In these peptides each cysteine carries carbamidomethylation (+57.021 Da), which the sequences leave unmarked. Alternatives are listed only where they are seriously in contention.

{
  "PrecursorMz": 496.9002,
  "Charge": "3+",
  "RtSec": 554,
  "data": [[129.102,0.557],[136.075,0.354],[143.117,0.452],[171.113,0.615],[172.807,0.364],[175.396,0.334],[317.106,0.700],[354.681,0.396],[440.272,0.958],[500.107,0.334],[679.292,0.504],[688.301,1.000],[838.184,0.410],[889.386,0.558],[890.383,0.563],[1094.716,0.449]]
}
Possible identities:
  LGSNDICSSDHRK	probable
Chemical formula: C58H97N21O23S; Theoretical neutral mass: 1487.6787 Da; Intensity explained: 61%; Precursor neutral mass: 1487.679 Da; Stretches of unproven order: S3-I6, C7-D10, H11-K13
Assignments: 129.102 -> y1-18 | 143.117 -> a2 | 171.113 -> b2 | 440.272 -> y3 | 679.292 -> y12-18^2 | 688.301 -> y12^2 | 889.386 -> y7 | 890.383 -> y7 iso1

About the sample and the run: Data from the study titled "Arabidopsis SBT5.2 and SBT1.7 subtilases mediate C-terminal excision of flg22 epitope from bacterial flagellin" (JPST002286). Apoplastic fluid or o-chlorophenol-extracted culture medium proteins (or gel pieces) reduced with TCEP, alkylated, Lys-C/trypsin digested, C18 desalted; flagellin digests extracted without trypsin. Nano-LC C18, Q Exactive DDA, HCD top10. Digestion was done with trypsin. Instrument = Q Exactive; fragmentation = HCD.